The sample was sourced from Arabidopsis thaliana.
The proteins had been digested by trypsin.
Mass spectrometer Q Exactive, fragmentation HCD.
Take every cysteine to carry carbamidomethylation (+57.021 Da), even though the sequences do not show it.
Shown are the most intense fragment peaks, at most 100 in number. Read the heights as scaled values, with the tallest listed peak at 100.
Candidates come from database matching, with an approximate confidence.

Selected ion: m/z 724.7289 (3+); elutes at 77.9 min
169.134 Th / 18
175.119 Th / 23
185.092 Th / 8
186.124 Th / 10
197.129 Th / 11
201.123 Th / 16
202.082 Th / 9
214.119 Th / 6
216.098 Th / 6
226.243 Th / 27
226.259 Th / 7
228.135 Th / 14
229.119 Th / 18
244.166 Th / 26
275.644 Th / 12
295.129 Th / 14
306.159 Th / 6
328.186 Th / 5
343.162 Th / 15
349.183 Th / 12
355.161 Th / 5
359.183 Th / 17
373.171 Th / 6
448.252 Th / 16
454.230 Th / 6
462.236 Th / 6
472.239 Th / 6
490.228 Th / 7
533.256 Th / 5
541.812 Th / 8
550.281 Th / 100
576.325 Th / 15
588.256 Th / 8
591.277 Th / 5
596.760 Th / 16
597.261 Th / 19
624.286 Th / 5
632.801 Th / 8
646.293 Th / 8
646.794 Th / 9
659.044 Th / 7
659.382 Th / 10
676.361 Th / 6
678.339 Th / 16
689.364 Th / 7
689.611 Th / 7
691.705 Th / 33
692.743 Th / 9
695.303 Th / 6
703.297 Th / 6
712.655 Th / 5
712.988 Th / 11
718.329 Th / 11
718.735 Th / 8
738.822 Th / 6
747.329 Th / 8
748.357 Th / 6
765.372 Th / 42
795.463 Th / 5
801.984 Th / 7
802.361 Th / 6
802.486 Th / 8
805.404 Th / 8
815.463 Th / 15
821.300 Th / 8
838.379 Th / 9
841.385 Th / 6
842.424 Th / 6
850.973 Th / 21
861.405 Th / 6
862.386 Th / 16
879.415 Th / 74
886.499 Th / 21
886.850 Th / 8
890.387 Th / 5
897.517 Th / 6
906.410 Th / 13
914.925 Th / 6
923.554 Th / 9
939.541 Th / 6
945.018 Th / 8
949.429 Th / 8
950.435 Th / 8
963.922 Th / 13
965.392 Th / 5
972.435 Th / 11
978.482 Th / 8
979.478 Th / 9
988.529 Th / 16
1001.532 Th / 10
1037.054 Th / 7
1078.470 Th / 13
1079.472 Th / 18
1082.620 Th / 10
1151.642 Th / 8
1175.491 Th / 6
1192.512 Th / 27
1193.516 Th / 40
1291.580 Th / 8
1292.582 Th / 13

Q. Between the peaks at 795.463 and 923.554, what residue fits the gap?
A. Here the gap is 128.091, a match for lysine (K) with its residue mass of 128.095.

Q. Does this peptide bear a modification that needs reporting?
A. Yep: phosphorylation on S10.

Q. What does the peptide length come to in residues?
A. 20 residues long.

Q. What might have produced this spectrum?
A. VPSSTPLIKS[Phospho]PVATTQQLPK
Confidence: 99%
Could also be: none in contention

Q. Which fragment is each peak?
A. a2 at 169.134 | b2 at 197.129 | y2 at 244.166 | b5-H2O at 454.230 | b5 at 472.239 | y10++ at 541.812 | y11-H3PO4++ at 576.325 | y12++ at 689.364 | y19+++ at 691.705 | b8 at 795.463 | y15-H3PO4++ at 801.984 | y15-H3PO4++ M+1 at 802.486 | y7 at 815.463 | y15++ at 850.973 | y8 at 886.499 | b9 at 923.554 | y18-H3PO4++ at 939.541 | y17++ at 945.018 | y18++ at 988.529 | y19++ at 1037.054 | y10 at 1082.620 | y11-H3PO4 at 1151.642